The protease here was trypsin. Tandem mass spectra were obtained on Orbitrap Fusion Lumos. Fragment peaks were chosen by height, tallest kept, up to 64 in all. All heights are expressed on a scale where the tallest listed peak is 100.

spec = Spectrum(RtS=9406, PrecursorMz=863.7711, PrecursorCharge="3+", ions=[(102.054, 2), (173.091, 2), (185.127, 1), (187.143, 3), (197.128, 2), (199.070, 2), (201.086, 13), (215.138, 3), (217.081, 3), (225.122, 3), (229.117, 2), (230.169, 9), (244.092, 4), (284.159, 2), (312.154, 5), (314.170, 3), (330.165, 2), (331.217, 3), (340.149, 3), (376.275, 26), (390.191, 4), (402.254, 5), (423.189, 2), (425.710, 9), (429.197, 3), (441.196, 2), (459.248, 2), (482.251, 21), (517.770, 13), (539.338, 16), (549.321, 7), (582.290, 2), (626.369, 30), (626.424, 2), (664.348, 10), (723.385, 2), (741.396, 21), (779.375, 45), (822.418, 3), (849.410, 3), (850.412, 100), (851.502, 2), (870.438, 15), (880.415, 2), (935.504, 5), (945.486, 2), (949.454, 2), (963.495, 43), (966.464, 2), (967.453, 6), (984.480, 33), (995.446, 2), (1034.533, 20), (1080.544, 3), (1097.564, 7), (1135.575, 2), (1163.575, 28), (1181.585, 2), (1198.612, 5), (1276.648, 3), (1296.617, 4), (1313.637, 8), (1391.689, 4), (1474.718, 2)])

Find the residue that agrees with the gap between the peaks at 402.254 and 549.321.
The interval measures 147.067 and matches phenylalanine (F), residue mass 147.068.

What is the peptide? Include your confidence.
1) [+229.1629]-TAFDDAIAELDTLNEDSYK[+229.1629]: 99%

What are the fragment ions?
376.275 y1+ | 539.338 y2+ | 626.369 y3+ | 741.396 y4+ | 870.438 y5+ | 984.480 y6+ | 1097.564 y7+ | 1198.612 y8+ | 1313.637 y9+ | 331.217 b1+ | 402.254 b2+ | 549.321 b3+ | 664.348 b4+ | 779.375 b5+ | 850.412 b6+ | 963.495 b7+ | 1034.533 b8+ | 1163.575 b9+ | 1276.648 b10+ | 1391.689 b11+ | 723.385 y4-H2O+ | 966.464 y6-H2O+ | 967.453 y6-NH3+ | 1080.544 y7-NH3+ | 1181.585 y8-NH3+ | 1296.617 y9-NH3+ | 945.486 b7-H2O+ | 1474.718 b12-H2O+ | 822.418 a6+ | 935.504 a7+ | 1135.575 a9+ | 173.091 internal-AE-CO | 185.127 internal-AI | 187.143 internal-TL-CO | 197.128 internal-TL-H2O | 199.070 internal-DT-H2O | 201.086 internal-AE | 215.138 internal-TL | 217.081 internal-DT | 229.117 internal-LD | 244.092 internal-NE | 312.154 internal-LDT-H2O | 314.170 internal-IAE | 330.165 internal-LDT | 429.197 internal-AELD | 102.054 immonium E | 230.169 whole tag

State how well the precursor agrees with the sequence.
The deviation from the calculated m/z of 863.7706 is +0.6 ppm.

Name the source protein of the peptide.
14-3-3 domain-containing protein (YWHAG, A0ABI7WEA2), residues 199 to 217.

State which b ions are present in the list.
b1, b2, b3, b4, b5, b6, b7, b8, b9, b10 and b11.